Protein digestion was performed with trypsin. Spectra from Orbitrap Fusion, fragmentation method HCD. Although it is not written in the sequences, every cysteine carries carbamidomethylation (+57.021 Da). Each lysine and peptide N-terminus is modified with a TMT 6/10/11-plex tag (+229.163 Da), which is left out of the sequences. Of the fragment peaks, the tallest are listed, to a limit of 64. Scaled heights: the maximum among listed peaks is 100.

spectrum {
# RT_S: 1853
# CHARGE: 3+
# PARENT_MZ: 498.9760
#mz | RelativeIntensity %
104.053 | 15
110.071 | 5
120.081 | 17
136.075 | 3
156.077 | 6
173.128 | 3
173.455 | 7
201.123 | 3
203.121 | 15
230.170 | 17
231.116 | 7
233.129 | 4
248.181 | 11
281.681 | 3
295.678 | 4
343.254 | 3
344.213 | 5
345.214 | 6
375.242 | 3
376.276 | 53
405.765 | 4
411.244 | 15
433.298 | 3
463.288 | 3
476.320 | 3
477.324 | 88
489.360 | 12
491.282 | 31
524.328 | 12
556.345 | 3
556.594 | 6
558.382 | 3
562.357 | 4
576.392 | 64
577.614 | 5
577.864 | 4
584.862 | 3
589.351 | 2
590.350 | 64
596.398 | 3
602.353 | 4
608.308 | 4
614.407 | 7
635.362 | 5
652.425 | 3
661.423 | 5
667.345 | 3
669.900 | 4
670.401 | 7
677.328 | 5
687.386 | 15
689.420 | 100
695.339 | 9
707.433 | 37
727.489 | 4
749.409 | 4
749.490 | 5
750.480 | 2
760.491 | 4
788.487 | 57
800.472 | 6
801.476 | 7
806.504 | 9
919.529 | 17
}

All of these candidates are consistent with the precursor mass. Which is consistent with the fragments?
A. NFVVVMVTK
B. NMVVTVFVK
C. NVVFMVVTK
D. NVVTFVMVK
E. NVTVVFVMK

A - NFVVVMVTK. Count the b and y ions that match: 11 for A, 2 for B, 7 for C, 2 for D and 2 for E.

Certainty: very high
Fragment matches: 689.420 b4; 477.324 y2; 576.392 y3; 590.350 b3; 788.487 b5; 376.276 y1; 707.433 y4; 491.282 b2; 919.529 b6; 120.081 imm(F); 230.170 whole tag; 104.053 imm(M); 203.121 internal-VM-CO; 806.504 y5; 231.116 internal-VM; 345.214 y4-H2O++; 344.213 b1; 661.423 a4; 562.357 a3; 760.491 a5; 201.123 internal-VT; 558.382 y3-H2O; 173.128 internal-VT-CO; 463.288 a2